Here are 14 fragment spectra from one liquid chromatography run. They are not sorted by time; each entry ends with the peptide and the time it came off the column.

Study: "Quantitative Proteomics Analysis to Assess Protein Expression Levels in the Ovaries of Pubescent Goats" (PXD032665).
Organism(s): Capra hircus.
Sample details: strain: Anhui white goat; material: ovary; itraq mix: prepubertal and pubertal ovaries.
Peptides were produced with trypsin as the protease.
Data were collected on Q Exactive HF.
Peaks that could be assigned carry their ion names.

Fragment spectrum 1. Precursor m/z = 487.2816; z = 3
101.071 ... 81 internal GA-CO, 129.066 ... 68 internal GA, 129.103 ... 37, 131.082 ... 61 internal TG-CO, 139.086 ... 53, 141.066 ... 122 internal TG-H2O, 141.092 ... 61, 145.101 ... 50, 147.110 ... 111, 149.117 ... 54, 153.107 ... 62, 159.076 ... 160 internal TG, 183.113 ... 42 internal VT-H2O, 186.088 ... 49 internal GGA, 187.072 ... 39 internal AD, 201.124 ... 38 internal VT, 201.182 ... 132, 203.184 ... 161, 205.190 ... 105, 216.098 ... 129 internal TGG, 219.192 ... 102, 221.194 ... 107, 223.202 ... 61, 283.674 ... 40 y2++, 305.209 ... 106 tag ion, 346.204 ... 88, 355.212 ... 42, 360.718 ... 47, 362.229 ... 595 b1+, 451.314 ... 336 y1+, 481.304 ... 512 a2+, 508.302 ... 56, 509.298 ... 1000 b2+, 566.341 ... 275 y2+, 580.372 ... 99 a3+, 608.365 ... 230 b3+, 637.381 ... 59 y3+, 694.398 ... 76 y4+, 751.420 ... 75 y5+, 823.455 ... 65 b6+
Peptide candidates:
  [+304.2054]-GFVTGGADK[+304.2054]	near certain, 99%
tR = 30.4 min

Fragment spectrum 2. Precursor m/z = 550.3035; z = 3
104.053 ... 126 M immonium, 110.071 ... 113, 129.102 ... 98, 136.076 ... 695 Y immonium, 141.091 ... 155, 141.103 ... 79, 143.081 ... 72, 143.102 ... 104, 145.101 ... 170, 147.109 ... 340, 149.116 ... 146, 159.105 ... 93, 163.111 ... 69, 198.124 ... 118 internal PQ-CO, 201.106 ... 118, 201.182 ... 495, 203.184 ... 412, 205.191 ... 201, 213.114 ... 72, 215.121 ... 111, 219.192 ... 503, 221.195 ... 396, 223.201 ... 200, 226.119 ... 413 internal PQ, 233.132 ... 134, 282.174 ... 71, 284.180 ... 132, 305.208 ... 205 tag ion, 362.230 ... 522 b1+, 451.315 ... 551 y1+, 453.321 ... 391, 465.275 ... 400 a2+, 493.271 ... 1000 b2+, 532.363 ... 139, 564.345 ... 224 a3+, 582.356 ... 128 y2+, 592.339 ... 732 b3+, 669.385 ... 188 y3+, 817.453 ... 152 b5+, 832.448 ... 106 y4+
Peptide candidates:
  [+304.2054]-GMVPQYSMK[+304.2054]	near certain, 99%
tR = 36.1 min

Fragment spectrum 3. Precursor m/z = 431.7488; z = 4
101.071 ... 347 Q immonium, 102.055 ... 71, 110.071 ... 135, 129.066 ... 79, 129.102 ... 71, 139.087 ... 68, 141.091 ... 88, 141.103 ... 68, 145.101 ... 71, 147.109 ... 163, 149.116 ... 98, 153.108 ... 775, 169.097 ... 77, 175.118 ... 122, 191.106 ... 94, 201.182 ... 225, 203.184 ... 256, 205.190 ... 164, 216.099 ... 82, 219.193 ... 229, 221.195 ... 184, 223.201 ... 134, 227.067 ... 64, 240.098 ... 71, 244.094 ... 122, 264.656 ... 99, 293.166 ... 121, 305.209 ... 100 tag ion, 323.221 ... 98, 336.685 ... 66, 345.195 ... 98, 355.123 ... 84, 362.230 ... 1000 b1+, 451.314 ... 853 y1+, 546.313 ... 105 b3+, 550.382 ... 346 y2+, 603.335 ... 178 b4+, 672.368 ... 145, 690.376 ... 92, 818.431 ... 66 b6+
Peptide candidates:
  [+304.2054]-GPSGSQQDLVK[+304.2054]	near certain, 99%
tR = 27.9 min

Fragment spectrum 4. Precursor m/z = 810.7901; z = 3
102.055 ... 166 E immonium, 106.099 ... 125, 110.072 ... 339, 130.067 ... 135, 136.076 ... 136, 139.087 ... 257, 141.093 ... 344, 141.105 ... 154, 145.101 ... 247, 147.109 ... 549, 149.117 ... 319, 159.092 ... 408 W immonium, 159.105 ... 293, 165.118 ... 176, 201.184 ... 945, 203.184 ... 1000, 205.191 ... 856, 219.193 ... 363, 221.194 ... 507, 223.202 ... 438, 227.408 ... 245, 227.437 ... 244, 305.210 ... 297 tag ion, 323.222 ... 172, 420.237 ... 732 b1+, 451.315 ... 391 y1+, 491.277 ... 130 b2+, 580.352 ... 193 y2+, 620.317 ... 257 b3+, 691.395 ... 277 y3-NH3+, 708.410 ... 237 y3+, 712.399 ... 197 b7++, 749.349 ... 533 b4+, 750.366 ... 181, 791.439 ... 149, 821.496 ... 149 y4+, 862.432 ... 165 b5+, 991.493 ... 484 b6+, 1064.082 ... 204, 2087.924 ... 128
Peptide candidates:
  [+304.2054]-DAEELEK[+304.2054]WIQEK[+304.2054]	near certain, 99%
tR = 47.8 min

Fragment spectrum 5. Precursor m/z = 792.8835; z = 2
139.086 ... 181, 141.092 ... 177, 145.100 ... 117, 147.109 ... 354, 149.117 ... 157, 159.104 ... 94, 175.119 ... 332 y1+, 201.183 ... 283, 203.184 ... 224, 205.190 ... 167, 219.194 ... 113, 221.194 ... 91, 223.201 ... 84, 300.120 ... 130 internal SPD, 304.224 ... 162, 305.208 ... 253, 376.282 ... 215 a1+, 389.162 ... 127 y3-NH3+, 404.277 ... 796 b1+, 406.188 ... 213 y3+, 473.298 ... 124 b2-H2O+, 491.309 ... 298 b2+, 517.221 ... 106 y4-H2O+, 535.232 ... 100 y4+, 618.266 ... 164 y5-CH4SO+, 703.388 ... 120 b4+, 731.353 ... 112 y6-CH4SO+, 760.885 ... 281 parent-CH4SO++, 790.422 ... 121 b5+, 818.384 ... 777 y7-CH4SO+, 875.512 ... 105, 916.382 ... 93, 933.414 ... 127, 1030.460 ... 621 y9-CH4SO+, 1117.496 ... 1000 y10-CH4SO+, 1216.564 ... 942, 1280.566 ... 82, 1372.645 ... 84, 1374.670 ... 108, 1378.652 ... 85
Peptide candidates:
  [+304.2054]-VSPDSIM[+15.9949]EC[+57.0215]AR	near certain, 99%
tR = 30.9 min

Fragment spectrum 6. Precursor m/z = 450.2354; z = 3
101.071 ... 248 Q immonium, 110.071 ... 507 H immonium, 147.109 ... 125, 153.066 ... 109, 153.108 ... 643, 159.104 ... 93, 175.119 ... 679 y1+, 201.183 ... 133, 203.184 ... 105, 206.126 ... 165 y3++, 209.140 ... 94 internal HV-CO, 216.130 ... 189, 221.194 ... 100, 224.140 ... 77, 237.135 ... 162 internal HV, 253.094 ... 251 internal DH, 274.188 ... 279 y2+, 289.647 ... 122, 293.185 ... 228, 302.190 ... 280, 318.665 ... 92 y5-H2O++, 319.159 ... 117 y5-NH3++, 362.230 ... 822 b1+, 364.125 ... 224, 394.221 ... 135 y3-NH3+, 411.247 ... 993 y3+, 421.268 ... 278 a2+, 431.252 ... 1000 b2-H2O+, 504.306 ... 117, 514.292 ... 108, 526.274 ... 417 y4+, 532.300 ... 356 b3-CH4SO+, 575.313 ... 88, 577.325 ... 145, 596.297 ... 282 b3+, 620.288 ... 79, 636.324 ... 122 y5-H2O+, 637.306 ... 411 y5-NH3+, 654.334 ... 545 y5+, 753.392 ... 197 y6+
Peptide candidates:
  [+304.2054]-GSM[+15.9949]VQDHVR	near certain, 99%
tR = 18.2 min

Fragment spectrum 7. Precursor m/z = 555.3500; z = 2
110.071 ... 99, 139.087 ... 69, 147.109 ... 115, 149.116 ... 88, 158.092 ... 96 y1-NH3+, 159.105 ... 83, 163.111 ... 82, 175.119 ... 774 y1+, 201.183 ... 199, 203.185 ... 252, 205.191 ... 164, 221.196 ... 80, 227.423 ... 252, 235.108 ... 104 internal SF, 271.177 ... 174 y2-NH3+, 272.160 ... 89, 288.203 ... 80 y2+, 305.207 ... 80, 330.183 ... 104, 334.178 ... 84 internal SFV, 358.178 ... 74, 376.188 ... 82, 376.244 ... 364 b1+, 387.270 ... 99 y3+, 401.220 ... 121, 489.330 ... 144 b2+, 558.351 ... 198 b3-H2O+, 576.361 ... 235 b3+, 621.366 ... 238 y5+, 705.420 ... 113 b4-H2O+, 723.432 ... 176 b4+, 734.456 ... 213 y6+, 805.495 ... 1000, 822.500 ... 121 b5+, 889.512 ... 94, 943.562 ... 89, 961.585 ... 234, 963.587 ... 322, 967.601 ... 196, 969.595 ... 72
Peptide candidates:
  [+304.2054]-ALSFVLR	near certain, 99%
tR = 50.6 min

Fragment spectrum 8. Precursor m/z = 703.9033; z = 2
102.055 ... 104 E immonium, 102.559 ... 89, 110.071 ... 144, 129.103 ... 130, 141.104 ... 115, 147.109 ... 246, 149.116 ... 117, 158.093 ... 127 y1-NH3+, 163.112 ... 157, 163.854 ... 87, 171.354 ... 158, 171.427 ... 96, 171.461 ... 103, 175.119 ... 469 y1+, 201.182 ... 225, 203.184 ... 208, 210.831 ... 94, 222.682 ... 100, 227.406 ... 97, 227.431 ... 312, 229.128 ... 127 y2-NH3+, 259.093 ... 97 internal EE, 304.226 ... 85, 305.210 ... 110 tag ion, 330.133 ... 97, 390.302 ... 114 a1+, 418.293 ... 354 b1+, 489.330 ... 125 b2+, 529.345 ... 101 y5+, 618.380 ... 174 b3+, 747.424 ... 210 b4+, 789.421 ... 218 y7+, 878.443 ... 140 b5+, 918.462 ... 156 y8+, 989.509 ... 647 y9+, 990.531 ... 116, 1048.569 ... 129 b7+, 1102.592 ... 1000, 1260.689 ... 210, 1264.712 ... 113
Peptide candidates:
  [+304.2054]-LAEEMLGLAR	near certain, 99%
tR = 55.0 min

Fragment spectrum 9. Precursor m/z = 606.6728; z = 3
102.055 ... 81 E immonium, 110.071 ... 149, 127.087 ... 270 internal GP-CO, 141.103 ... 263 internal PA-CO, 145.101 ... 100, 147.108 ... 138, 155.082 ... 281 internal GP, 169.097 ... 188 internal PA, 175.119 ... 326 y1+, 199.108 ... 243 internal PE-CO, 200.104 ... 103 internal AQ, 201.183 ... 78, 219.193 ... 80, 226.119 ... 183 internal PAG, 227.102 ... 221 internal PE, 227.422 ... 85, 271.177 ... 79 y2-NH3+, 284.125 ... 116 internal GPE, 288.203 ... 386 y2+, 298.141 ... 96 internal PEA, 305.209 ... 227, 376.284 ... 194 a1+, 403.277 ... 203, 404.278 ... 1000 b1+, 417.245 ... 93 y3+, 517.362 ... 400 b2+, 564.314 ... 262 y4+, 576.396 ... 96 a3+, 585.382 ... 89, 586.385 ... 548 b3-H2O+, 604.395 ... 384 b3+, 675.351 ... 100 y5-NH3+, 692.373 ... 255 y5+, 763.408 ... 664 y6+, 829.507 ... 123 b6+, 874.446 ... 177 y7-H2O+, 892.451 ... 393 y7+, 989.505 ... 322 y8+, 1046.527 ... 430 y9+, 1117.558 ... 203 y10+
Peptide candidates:
  [+304.2054]-VLSPAGPEAQFELR	near certain, 99%
tR = 47.5 min

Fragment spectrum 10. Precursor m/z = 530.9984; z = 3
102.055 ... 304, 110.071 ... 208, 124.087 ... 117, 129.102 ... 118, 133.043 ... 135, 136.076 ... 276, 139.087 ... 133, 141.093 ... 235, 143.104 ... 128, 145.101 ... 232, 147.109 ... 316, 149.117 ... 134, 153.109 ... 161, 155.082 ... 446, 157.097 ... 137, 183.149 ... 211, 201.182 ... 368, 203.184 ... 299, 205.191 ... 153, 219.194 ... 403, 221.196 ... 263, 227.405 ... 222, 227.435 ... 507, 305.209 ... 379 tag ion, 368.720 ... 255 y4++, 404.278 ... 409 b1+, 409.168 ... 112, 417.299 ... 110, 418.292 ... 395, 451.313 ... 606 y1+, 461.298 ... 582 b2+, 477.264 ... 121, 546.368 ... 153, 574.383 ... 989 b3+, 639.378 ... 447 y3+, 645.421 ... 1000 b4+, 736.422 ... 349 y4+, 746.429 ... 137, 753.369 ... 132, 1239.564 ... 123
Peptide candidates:
  [+304.2054]-VGLAPLPGMK[+304.2054]	near certain, 99%
tR = 46.4 min

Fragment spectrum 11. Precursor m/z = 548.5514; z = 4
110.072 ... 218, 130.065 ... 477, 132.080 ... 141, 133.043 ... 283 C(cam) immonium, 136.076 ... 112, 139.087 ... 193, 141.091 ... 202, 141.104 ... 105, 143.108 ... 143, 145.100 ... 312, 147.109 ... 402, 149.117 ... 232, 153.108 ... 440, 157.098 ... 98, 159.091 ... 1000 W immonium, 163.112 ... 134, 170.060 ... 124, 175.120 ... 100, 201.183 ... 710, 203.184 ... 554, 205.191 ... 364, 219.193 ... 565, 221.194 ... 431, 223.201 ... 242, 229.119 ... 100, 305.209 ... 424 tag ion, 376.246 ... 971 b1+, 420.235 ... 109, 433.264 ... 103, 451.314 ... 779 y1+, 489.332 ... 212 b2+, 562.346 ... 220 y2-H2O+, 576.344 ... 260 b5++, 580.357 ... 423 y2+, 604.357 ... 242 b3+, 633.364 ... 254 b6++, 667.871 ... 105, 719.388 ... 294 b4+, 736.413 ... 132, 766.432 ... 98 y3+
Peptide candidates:
  [+304.2054]-ALDDK[+304.2054]NC[+57.0215]WEK[+304.2054]	near certain, 99%
tR = 32.9 min

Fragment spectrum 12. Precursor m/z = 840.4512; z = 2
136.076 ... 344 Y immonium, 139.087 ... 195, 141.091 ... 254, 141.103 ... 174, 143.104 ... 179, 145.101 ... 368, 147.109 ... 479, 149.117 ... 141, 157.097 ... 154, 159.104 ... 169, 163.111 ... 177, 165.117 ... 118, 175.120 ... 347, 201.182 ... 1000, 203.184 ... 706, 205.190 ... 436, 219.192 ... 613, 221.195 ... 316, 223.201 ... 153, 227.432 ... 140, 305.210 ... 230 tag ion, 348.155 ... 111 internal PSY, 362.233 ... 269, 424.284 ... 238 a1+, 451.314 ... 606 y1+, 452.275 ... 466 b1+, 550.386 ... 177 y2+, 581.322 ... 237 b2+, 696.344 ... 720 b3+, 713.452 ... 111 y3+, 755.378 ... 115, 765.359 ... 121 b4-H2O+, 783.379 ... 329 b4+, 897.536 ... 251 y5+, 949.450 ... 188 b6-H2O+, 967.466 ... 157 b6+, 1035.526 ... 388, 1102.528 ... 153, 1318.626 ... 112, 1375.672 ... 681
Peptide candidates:
  [+304.2054]-FEDSPSYVK[+304.2054]	near certain, 99%
tR = 35.5 min

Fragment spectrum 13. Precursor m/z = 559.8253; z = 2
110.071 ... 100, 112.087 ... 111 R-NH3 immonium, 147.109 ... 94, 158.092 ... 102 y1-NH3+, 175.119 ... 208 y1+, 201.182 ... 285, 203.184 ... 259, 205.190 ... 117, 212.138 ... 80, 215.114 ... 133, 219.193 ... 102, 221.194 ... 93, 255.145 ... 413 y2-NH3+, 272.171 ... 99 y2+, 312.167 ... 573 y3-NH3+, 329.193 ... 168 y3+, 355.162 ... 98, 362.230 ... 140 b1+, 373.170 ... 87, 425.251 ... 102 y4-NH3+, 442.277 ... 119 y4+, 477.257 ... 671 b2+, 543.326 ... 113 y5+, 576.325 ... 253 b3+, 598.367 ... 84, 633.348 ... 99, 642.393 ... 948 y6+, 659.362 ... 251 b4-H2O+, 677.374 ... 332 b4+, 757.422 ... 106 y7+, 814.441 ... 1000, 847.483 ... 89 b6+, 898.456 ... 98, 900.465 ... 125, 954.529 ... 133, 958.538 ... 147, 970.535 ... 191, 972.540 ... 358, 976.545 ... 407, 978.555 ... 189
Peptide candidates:
  [+304.2054]-GDVTIGPR	near certain, 99%
tR = 28.1 min

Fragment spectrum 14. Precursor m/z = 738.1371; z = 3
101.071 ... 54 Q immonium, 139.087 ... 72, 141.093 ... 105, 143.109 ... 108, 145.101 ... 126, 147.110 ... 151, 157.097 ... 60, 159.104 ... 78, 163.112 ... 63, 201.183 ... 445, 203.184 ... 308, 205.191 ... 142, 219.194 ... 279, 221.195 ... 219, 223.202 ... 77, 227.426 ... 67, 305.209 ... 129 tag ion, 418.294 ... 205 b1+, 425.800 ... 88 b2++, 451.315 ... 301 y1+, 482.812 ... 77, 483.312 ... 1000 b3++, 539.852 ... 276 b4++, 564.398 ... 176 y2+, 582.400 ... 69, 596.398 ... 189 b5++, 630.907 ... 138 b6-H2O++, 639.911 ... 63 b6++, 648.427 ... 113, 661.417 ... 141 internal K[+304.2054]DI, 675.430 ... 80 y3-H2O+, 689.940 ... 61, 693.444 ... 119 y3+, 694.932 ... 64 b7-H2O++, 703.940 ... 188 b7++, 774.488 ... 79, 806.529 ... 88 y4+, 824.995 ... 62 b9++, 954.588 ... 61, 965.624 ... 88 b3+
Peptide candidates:
  [+304.2054]-LK[+304.2054]DILSQLEIK[+304.2054]	near certain, 99%
tR = 56.8 min